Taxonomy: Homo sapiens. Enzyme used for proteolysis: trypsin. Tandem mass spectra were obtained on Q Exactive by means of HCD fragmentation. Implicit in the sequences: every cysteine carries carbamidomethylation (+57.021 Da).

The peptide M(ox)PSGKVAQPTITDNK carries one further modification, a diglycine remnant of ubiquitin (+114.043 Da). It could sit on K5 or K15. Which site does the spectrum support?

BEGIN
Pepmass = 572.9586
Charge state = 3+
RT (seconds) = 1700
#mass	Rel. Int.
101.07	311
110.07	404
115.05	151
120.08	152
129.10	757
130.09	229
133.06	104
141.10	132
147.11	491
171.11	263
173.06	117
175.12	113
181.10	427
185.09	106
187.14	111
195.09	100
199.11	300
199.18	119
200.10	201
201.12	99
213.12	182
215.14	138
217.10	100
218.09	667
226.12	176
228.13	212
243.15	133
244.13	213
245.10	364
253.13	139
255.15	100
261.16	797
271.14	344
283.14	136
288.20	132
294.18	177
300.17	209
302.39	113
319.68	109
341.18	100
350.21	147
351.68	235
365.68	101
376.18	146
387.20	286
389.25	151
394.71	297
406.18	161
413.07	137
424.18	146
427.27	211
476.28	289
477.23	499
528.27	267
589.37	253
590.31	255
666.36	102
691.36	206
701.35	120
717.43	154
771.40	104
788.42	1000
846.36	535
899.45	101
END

M(ox)PSGK(gg)VAQPTITDNK, with K5 as the site. A modification at K5 accounts for y(1) at 147.11, y(4) at 477.23 and y(7) at 788.42, whereas one at K15 does not.

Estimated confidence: 0.99
Fragment annotation: 788.42 y(7), 261.16 y(2), 129.10 y(1)-H2O, 477.23 y(4), 147.11 y(1), 181.10 b(2)-CH4SO, 245.10 b(2), 101.07 immonium Q, 394.71 y(7)²⁺, 387.20 int(SGK(gg)), 528.27 int(PTITD), 590.31 y(5), 130.09 y(1)-NH3, 244.13 y(2)-NH3, 691.36 y(6), 376.18 y(3), 243.15 y(2)-H2O, 666.36 b(6)-CH4SO, 365.68 b(6)²⁺, 899.45 y(8)-NH3, 217.10 a(2)